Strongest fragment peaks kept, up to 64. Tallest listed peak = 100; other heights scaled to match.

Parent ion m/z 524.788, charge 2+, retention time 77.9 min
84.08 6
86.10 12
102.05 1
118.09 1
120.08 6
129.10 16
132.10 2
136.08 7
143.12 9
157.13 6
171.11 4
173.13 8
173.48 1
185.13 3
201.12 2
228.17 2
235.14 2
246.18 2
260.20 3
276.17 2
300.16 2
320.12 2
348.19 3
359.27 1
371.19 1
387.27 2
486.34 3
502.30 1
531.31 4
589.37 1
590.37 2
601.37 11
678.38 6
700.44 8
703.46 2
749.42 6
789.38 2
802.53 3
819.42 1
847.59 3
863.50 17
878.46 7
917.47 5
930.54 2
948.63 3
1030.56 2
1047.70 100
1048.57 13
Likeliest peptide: GLEAFGDVKL (prob. 0.99)
Modifications: none
Monoisotopic mass: 1047.5601 Da
Share of listed intensity explained: 30%
Bond coverage: 7 of 9
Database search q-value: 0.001
Species: Homo sapiens
Residues whose order the peaks leave open: G1-L2, G6-D7
Fragment ions: y1 (132.10) | y2 (260.20) | y3 (359.27) | y5 (531.31) | y6 (678.38) | y7 (749.42) | y8 (878.46) | b2 (171.11) | b3 (300.16) | b4 (371.19) | b8 (789.38) | b9 (917.47) | a2 (143.12) | precursor (1048.57) | internal-FGD (320.12) | imm. K-NH3 (84.08) | imm. L/I (86.10) | imm. E (102.05) | imm. F (120.08)

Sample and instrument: Source species: Homo sapiens. Sample conditions: run type: fraction series; strain: SK-N-MC expressing HLA-A*02:01; material: cells; health: Ewing sarcoma; treatment: untreated; extract: HLA class I peptides (bb7.2 immunoprecipitation); fraction: 8. Digestion enzyme: none used. Measured on Orbitrap Fusion.